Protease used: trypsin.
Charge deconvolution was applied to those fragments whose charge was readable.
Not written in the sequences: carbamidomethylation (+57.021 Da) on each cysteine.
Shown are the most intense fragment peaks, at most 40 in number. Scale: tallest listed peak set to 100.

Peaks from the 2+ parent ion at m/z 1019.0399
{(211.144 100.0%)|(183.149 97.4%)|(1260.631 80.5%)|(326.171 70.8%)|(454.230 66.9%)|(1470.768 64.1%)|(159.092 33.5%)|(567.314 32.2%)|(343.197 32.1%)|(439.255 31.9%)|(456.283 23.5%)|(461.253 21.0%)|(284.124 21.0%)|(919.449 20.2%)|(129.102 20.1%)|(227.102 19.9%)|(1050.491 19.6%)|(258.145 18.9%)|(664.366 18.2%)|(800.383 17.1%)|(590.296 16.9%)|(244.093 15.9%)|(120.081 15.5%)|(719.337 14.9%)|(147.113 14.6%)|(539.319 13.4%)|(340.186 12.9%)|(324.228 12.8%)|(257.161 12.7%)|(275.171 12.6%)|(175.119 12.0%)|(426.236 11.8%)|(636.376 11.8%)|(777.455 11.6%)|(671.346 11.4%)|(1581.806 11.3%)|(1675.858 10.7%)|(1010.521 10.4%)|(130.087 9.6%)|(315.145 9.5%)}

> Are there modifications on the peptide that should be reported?
Nope.

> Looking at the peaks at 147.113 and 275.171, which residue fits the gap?
Spacing 128.058 -> glutamine (Q), residue mass 128.059.

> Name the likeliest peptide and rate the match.
IPIDQPLPIMSLEEWQK (confidence 0.99)

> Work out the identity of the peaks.
| m/z | ion |
|---|---|
| 129.102 | y1-18 |
| 130.087 | y1-17 |
| 147.113 | y1 |
| 159.092 | immonium W |
| 183.149 | a2 |
| 211.144 | b2 |
| 244.093 | internal DQ |
| 257.161 | y2-18 |
| 258.145 | y2-17 |
| 275.171 | y2 |
| 315.145 | internal WQ |
| 324.228 | b3 |
| 326.171 | internal PID |
| 439.255 | b4 |
| 454.230 | internal PIDQ |
| 461.253 | y3 |
| 539.319 | a5 |
| 567.314 | b5 |
| 590.296 | y4 |
| 636.376 | a6 |
| 664.366 | b6 |
| 671.346 | internal PIMSLE |
| 719.337 | y5 |
| 777.455 | b7 |
| 919.449 | y7 |
| 1010.521 | precursor-17^2 |
| 1050.491 | y8 |
| 1260.631 | y10 |
| 1470.768 | y12 |
| 1581.806 | y13-17 |

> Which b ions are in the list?
b2, b3, b4, b5, b6 and b7.

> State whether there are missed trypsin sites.
Zero missed sites.

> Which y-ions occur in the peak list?
y1, y2, y3, y4, y5, y7, y8, y10 and y12.

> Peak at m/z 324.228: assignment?
You are looking at b3 at m/z 324.228, which corresponds to the first 3 residues (IPI), charge 1+.